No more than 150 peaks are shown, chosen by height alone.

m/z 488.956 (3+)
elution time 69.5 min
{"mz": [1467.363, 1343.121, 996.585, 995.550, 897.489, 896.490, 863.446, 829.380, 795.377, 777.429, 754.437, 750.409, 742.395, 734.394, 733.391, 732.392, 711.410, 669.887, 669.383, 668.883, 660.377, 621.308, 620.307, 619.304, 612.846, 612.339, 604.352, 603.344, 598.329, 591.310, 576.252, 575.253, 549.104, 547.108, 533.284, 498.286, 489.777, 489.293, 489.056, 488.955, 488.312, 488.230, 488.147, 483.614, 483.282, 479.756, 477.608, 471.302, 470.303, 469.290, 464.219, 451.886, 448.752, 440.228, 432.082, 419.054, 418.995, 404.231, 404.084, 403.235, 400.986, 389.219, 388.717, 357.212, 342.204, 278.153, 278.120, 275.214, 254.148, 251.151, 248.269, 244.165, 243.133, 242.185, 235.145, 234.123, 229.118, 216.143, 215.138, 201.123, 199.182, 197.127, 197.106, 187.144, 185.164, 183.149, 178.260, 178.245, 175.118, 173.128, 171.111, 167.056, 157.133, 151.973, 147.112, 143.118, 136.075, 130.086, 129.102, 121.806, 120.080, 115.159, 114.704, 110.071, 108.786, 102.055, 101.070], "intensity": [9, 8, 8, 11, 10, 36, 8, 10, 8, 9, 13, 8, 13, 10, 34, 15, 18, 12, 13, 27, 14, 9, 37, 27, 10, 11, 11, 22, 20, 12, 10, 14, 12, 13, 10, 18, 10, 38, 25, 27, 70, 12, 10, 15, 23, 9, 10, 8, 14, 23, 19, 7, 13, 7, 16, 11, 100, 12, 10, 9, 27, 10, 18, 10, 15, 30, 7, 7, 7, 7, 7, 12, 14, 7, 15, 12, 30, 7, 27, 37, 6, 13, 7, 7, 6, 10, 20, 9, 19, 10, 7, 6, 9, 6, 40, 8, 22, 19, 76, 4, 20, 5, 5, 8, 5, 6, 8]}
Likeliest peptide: KLDLVGQLEHGKK (99%)
Modified residues: none | Bond coverage: 9 of 12 | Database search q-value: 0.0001 | Order not shown by the fragments: G6-Q7, H10-K12
Fragment annotation:
y1-18: 129.102
y1: 147.112
precursor^3+ 13C: 489.293
y8: 896.490
precursor^3+: 488.955
y12^2+: 668.883
precursor-17^3+: 483.282
y4: 469.290
y11-18^2+: 603.344
y5: 598.329
y1-17: 130.086
y9^2+: 498.286
y6: 711.410
y4^2+: 235.145
precursor-17^3+ 13C: 483.614
internal LDL: 342.204
y12-17^2+: 660.377
b4: 470.303
y12^2+ 13C: 669.383
b7: 754.437
y8^2+: 448.752
y12^2+ 13C2: 669.887
y11^2+: 612.339
y9: 995.550
y11^2+ 13C: 612.846
b3: 357.212
y8 13C: 897.489
immonium Q: 101.070
b4 13C: 471.302
immonium H: 110.071
b9: 996.585
b2: 242.185
immonium E: 102.055

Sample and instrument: Sample conditions: organism: Saccharomyces cerevisiae. enzyme=trypsin. The fragments were produced by HCD.